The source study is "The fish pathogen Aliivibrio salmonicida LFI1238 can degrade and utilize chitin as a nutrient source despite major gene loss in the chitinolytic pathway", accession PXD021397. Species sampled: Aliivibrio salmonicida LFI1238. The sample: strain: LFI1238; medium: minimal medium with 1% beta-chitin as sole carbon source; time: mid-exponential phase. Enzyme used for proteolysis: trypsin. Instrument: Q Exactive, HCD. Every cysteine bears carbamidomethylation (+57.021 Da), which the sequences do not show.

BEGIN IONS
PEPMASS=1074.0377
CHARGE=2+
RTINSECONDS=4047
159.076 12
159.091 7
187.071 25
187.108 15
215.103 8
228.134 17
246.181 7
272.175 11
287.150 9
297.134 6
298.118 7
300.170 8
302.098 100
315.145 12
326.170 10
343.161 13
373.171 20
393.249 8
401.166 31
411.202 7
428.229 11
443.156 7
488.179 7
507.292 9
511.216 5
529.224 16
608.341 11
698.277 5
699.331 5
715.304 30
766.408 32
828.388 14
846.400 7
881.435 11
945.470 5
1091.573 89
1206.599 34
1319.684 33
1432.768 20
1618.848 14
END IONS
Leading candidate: DADVQWIIDPLDGTTNFVK (99%)
Backbone bonds with an ion: 14 of 18; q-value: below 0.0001; Source protein: Inositol-1-monophosphatase (suhB, B6EGX2); Organism: Aliivibrio salmonicida; Measured neutral mass: 2146.061 Da; Order not shown by the fragments: D1-A2, P10-L11, G13-T14, V18-K19
Ion assignments: 302.098 is b3, 1091.573 is y10, 1206.599 is y11, 1319.684 is y12, 766.408 is y7, 401.166 is b4, 715.304 is b6, 187.071 is b2, 373.171 is a4, 1432.768 is y13, 228.134 is VQ internal, 529.224 is b5, 187.108 is DV-CO internal, 828.388 is b7, 1618.848 is y14, 343.161 is DVQ internal, 159.076 is a2, 315.145 is QW internal, 608.341 is y5, 881.435 is y8, 272.175 is WI-CO internal, 428.229 is QWI internal, 326.170 is IDP internal, 507.292 is y4, 287.150 is QW-CO internal, 215.103 is DV internal, 393.249 is y3, 300.170 is WI internal, 159.091 is immonium W, 246.181 is y2, 698.277 is b6-NH3, 511.216 is b5-H2O